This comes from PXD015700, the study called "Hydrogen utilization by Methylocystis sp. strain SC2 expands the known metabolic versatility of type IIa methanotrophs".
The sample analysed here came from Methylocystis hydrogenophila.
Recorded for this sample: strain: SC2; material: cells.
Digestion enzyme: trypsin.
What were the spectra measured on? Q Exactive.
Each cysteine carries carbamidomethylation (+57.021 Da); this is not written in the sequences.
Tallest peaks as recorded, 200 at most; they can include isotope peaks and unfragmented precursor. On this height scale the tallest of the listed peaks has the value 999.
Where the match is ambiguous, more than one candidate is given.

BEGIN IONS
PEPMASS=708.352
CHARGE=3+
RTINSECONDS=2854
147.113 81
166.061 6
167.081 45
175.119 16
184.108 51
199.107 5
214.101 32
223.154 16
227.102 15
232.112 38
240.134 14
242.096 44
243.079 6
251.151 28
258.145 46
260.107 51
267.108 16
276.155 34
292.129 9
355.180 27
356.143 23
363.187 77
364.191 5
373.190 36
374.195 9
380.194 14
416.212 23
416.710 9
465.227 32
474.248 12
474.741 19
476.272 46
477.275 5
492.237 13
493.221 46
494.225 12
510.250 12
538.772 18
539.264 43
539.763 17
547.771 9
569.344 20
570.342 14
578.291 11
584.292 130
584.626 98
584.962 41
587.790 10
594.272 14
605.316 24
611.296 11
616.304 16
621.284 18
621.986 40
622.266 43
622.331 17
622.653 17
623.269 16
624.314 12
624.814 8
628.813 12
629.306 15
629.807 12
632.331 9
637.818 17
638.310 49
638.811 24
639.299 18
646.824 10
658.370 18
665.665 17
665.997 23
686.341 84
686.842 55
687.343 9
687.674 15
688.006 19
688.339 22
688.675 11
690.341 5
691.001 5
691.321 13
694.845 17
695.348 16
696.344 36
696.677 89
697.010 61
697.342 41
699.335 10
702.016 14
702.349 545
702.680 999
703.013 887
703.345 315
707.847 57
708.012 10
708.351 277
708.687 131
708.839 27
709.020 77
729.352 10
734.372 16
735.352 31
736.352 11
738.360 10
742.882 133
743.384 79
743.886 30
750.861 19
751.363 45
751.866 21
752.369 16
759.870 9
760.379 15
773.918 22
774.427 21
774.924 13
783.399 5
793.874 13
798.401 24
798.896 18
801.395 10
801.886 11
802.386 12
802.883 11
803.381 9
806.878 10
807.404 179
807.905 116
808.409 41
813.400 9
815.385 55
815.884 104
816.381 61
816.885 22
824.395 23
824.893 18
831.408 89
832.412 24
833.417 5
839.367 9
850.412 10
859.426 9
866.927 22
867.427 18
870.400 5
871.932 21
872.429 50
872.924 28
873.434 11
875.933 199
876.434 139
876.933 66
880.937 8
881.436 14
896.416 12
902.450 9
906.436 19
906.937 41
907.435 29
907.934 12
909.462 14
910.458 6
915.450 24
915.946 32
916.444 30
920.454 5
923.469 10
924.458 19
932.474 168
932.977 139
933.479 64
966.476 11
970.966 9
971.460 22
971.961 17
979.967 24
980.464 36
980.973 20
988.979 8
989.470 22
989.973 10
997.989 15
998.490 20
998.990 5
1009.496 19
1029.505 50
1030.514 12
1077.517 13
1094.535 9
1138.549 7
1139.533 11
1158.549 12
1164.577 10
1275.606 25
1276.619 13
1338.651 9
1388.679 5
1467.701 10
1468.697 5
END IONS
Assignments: 147.113 [y1 +K] | 276.155 [y2 +E] | 363.187 [y3 +S] | 476.272 [y4 +L] | 605.316 [y5 +E] | 831.408 [y7 +PE] | 416.212 [y7^2+] | 1029.505 [y9 +PT] | 1158.549 [y10 +E] | 686.341 [y12^2+ +GR] | 742.882 [y13^2+ +I] | 807.404 [y14^2+ +E] | 875.933 [y15^2+ +H] | 584.292 [y15^3+] | 621.986 [y16^3+ +L] | 997.989 [y17^2+ +M] | 665.665 [y17^3+] | 260.107 [b2 +QM] | 373.190 [b3 +L] | 510.250 [b4 +H] | 1094.535 [b9] | 547.771 [b9^2+] | 646.824 [b11^2+ +PT] | 759.870 [b13^2+ +PE] | 824.395 [b14^2+ +E] | 880.937 [b15^2+ +L] | 924.458 [b16^2+ +S] | 988.979 [b17^2+ +E] | 258.145 [y2-18] | 813.400 [y7-18] | 798.401 [y14-18^2+] | 866.927 [y15-18^2+] | 923.469 [y16-18^2+] | 242.096 [b2-18] | 243.079 [b2-17] | 355.180 [b3-18] | 492.237 [b4-18] | 493.221 [b4-17] | 621.284 [b5-18] | 622.266 [b5-17] | 734.372 [b6-18] | 735.352 [b6-17] | 474.248 [b8-18^2+] | 474.741 [b8-17^2+] | 1077.517 [b9-17] | 538.772 [b9-18^2+] | 539.264 [b9-17^2+] | 587.790 [b10-17^2+] | 1275.606 [b11-17] | 637.818 [b11-18^2+] | 638.310 [b11-17^2+] | 750.861 [b13-18^2+] | 751.363 [b13-17^2+] | 815.385 [b14-18^2+] | 815.884 [b14-17^2+] | 871.932 [b15-18^2+] | 872.429 [b15-17^2+] | 915.450 [b16-18^2+] | 915.946 [b16-17^2+] | 979.967 [b17-18^2+] | 980.464 [b17-17^2+] | 232.112 [a2] | 702.349 [precursor-18^3+] | 702.680 [precursor-17^3+] | 708.351 [precursor^3+] | 199.107 [internal PT] | 223.154 [internal LH-28] | 227.102 [internal EP] | 251.151 [internal LH] | 267.108 [internal HE] | 356.143 [internal PEE] | 380.194 [internal LHE] | 364.191 [y3 iso1] | 374.195 [b3 iso1] | 416.710 [y7^2+ iso1] | 477.275 [y4 iso1] | 494.225 [b4-17 iso1] | 539.763 [b9-17^2+ iso1] | 584.626 [y15^3+ iso1] | 584.962 [y15^3+ iso2] | 623.269 [b5-17 iso1] | 638.811 [b11-17^2+ iso1] | 665.997 [y17^3+ iso1] | 686.842 [y12^2+ iso1] | 687.343 [y12^2+ iso2] | 703.013 [precursor-17^3+ iso1] | 703.345 [precursor-17^3+ iso2] | 708.687 [precursor^3+ iso1] | 709.020 [precursor^3+ iso2] | 736.352 [b6-17 iso1] | 743.384 [y13^2+ iso1] | 743.886 [y13^2+ iso2] | 751.866 [b13-17^2+ iso1] | 752.369 [b13-17^2+ iso2] | 760.379 [b13^2+ iso1] | 798.896 [y14-18^2+ iso1] | 807.905 [y14^2+ iso1] | 808.409 [y14^2+ iso2] | 816.381 [b14-17^2+ iso1] | 816.885 [b14-17^2+ iso2] | 824.893 [b14^2+ iso1] | 832.412 [y7 iso1] | 833.417 [y7 iso2] | 867.427 [y15-18^2+ iso1] | 872.924 [b15-17^2+ iso1] | 876.434 [y15^2+ iso1] | 876.933 [y15^2+ iso2] | 881.436 [b15^2+ iso1] | 916.444 [b16-17^2+ iso1] | 980.973 [b17-17^2+ iso1] | 998.490 [y17^2+ iso1] | 998.990 [y17^2+ iso2] | 1030.514 [y9 iso1] | 1276.619 [b11-17 iso1]
First choice: QMLHEIGREPTPEELSEK, probability 99%
Molecular formula: C90H147N25O32S